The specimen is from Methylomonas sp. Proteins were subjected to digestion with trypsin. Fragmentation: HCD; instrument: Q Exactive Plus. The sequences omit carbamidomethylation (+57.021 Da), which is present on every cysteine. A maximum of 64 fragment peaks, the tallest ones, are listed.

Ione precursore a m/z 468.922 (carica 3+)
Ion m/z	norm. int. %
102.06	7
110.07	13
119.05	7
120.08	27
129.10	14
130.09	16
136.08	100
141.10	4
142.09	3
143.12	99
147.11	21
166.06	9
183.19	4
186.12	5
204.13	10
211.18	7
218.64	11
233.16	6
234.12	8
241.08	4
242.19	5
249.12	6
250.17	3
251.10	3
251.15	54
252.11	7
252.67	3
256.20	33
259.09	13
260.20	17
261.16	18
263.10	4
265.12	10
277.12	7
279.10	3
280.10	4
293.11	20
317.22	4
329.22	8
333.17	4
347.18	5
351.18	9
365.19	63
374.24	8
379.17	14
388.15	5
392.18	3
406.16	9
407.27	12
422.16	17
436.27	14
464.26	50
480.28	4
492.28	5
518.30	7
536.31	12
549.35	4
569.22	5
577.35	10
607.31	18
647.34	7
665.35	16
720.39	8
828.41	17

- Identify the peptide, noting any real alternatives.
  IHNVLYEEFLK
Estimated confidence: 99%
Other possibilities: -

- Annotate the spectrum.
  Imm-E at 102.06, Imm-H at 110.07, Imm-F at 120.08, y1-H2O+ at 129.10, y1-NH3+ at 130.09, Imm-Y at 136.08, y1+ at 147.11, y3++ at 204.13, int. EE-H2O at 241.08, y2-H2O+ at 242.19, int. EF-CO at 249.12, b2+ at 251.15, int. HN at 252.11, int. EE at 259.09, y2+ at 260.20, int. YE-CO at 265.12, int. EF at 277.12, int. YE at 293.11, b3-H2O+ at 347.18, int. HNV at 351.18, b3+ at 365.19, int. EEF-H2O at 388.15, int. EEF at 406.16, y3+ at 407.27, int. YEE at 422.16, a4+ at 436.27, b4+ at 464.26, y4-H2O+ at 518.30, y4+ at 536.31, a5+ at 549.35, int. YEEF at 569.22, b5+ at 577.35, y5-H2O+ at 647.34, y5+ at 665.35, y6+ at 828.41

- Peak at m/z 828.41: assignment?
  m/z 828.41 is due to y6+, that is, the last 6 residues (YEEFLK), charge 1+.

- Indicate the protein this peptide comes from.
  Na(+)-translocating NADH-quinone reductase subunit F (nqrF, A0AA91DFC9, Methylomonas koyamae), residues 353 to 363.

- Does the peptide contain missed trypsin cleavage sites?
  Count: 0.

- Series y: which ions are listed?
  y1, y2, y3, y4, y5 and y6.